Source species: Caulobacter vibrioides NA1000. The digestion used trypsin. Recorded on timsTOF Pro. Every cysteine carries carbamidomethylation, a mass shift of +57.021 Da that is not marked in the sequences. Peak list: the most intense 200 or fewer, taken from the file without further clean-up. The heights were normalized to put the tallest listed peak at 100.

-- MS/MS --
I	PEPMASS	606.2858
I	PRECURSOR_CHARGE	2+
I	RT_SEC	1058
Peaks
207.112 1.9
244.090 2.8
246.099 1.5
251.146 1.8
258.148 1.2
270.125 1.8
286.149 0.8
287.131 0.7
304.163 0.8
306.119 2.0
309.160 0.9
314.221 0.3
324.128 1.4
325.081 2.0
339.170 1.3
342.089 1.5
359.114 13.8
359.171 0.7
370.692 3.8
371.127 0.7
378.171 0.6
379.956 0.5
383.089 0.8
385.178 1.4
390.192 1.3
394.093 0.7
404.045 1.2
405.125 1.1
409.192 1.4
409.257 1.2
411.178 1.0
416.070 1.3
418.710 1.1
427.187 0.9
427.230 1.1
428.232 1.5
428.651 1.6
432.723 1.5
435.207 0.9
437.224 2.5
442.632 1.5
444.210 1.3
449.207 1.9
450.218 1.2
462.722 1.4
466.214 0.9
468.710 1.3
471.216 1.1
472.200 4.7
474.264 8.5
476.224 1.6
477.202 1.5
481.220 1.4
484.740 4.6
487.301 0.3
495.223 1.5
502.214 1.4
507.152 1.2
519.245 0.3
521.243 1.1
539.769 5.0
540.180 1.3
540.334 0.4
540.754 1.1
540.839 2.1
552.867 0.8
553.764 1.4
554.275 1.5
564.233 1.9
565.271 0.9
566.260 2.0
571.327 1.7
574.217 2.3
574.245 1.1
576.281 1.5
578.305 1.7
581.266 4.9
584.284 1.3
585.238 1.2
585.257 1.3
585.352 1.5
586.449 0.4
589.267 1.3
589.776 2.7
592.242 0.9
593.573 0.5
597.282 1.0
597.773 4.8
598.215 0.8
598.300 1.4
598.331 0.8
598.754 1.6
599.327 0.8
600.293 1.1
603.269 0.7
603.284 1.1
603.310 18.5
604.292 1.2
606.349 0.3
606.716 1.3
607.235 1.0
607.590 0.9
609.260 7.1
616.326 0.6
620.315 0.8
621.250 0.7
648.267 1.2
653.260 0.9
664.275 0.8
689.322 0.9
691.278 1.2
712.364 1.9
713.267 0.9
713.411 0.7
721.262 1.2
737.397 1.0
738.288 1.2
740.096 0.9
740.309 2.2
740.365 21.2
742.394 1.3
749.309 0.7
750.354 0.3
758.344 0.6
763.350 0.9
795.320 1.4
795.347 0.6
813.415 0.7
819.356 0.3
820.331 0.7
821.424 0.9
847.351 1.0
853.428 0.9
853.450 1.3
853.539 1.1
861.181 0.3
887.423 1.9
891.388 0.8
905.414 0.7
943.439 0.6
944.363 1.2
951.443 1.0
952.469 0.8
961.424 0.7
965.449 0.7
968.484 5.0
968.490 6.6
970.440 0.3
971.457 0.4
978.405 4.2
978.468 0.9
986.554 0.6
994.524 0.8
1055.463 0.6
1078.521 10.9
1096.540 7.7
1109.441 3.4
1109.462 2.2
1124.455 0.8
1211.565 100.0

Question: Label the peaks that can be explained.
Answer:
y2 +ER	304.163
y4 +GI	474.264
y5 +E	603.310
y6 +H	740.365
y6++	370.692
y7 +I	853.450
y7++	427.230
y8 +D	968.484
y8++	484.740
y9 +Q	1096.540
b2 +DQ	244.090
b3 +D	359.114
b4 +I	472.200
b5 +H	609.260
b6 +E	738.288
b7 +G	795.320
y2-H2O	286.149
y2-NH3	287.131
y7-NH3++	418.710
y8-NH3	951.443
y8-NH3++	476.224
y9-H2O	1078.521
y9-H2O++	539.769
b3-NH3	342.089
b5-NH3	592.242
b6-NH3	721.262
b8-NH3	891.388
a4	444.210
a5	581.266
prec-H2O++	597.282
prec-NH3++	597.773
prec	1211.565
internal HEG-H2O	306.119
internal HEG	324.128

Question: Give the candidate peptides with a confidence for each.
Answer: DQDIHEGIER - almost certain